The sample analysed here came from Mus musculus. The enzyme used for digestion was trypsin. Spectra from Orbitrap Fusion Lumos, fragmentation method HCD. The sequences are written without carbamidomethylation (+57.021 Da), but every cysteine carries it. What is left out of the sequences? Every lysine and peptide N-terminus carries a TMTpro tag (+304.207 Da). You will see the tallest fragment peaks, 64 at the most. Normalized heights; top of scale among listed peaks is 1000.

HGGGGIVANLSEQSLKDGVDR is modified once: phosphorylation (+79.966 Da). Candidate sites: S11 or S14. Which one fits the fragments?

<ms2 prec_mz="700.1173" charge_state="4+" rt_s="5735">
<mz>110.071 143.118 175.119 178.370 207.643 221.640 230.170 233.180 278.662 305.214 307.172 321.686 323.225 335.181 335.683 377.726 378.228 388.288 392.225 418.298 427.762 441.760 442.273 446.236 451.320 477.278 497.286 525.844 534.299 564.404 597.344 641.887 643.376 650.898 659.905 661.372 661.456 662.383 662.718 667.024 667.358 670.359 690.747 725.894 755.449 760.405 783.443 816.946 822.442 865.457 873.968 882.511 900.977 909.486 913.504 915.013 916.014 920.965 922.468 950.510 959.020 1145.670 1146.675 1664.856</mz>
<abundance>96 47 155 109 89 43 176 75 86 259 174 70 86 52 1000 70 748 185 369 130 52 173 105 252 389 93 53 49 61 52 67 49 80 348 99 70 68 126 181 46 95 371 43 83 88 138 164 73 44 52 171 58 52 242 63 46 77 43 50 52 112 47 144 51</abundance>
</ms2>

S11 is the modified position, so the peptide reads HGGGGIVANLS[+79.9663]EQSLKDGVDR. y8^2+ at 597.344, y9^2+ at 661.372 and y10^2+ at 725.894 will fit S11 but will not fit S14.

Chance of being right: 99%
Peak labels: imm(H) = 110.07; y1 = 175.12; b1^2+ = 221.64; b3^2+ = 278.66; whole tag = 305.21; b4^2+ = 307.17; b5^2+ = 335.68; b6^2+ = 392.23; b7^2+ = 441.76; b1 = 442.27; y4 = 446.24; b8^2+ = 477.28; y6^2+ = 497.29; b9^2+ = 534.30; y8^2+ = 597.34; y9^2+ = 661.37; b5 = 670.36; y10^2+ = 725.89; a6 = 755.45; y11-98^2+ = 760.41; b6 = 783.44; y12-98^2+ = 816.95; y13-98^2+ = 873.97; b7 = 882.51; y14-98^2+ = 909.49; y15-98^2+ = 959.02